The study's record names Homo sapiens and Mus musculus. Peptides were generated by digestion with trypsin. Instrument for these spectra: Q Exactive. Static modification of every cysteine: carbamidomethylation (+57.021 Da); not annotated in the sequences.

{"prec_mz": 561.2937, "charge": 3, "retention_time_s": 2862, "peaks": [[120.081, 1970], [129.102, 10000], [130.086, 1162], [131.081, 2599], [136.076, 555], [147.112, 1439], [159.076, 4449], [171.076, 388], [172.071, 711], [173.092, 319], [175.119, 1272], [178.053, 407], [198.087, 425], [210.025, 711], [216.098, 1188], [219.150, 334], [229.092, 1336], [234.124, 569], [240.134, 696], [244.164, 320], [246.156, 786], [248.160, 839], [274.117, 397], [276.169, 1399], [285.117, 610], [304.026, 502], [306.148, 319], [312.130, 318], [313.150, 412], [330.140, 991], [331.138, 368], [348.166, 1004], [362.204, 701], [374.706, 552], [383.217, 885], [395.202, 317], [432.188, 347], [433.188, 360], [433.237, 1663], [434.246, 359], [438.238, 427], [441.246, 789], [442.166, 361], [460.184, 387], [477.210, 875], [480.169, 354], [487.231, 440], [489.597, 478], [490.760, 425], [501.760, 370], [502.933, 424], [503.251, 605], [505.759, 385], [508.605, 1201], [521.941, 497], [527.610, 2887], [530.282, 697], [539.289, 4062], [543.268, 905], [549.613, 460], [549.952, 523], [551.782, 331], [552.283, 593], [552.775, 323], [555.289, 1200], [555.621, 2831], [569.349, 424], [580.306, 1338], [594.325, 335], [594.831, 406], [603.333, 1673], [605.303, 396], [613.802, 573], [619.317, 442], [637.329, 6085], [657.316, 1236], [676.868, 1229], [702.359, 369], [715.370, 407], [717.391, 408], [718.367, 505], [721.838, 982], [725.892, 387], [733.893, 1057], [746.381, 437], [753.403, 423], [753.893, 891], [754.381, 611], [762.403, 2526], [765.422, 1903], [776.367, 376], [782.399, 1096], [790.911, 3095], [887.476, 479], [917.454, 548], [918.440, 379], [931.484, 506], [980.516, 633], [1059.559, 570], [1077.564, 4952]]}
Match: TGGNFKPSQKGFAGGTK
Est. probability: 99%
Mods: none | Formula: C74H116N22O23 | Explained intensity: 78% | Bonds covered: 15 of 16 | From protein: Tuftelin-interacting protein 11 (TFIP11, Q9UBB9) | Precursor neutral mass: 1680.859 Da | Order taken from the database: none
Assigned peaks:
120.081: imm. F
129.102: y1-H2O
130.086: y1-NH3
131.081: a2
147.112: y1
159.076: b2
172.071: int(GN)
173.092: y4-NH3(2+)
198.087: b3-H2O
216.098: b3
229.092: int(GGN)
248.160: y2
276.169: int(FK)
312.130: b4-H2O
313.150: int(PSQ)
330.140: b4
362.204: y4
374.706: y8-NH3(2+)
383.217: y8(2+)
395.202: b8(2+)
433.237: y5
438.238: y9-H2O(2+)
441.246: int(KPSQ)
460.184: b5-NH3
477.210: b5
489.597: y14(3+)
490.760: y10(2+)
508.605: y15(3+)
527.610: y16(3+)
530.282: y11-H2O(2+)
539.289: y11(2+)
543.268: b11-NH3(2+)
551.782: b11(2+)
555.289: precursor-H2O(3+)
555.621: precursor-NH3(3+)
580.306: y6
594.325: y12-H2O(2+)
594.831: y12-H2O(2+) M+1
603.333: y12(2+)
605.303: b6
619.317: y7-H2O
637.329: y7
676.868: y13(2+)
702.359: b7
733.893: y14(2+)
753.403: y15-H2O(2+)
753.893: y15-NH3(2+)
762.403: y15(2+)
765.422: y8
782.399: y16-NH3(2+)
790.911: y16(2+)
917.454: b9
980.516: y10
1059.559: y11-H2O
1077.564: y11